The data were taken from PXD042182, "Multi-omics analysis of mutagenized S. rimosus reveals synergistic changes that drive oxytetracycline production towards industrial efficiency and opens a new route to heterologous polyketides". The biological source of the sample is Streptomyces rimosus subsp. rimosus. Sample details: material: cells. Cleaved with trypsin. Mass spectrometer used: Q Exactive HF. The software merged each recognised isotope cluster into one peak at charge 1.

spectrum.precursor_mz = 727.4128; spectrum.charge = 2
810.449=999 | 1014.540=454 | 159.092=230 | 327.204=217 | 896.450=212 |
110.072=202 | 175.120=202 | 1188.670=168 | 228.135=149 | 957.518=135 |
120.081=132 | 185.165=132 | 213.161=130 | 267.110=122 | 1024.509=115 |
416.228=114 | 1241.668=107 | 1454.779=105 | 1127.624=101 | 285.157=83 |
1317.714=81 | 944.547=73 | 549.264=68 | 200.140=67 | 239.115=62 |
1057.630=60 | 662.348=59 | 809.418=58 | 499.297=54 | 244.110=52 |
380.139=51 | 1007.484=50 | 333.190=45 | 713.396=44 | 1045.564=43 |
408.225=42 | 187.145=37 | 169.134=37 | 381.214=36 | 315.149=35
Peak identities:
175.120  y1
713.396  y7
810.449  y8
957.518  y9
1014.540  y10
1127.624  y11
1241.668  y12
213.161  b2
327.204  b3
185.165  a2
200.140  int LN-CO
228.135  int LN
285.157  int NLG
408.225  int PGGPV
120.081  immonium F
Peptide call: VLNLGFPGGPVIDR, 99%
Calculated mass: 1452.8089 Da
Share of listed intensity explained: 58%
Bond coverage: 7 of 13
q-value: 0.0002
Species: Streptomyces rimosus
Observed mass: 1452.811 Da
Stretches of unproven order: V1-L2, G8-D13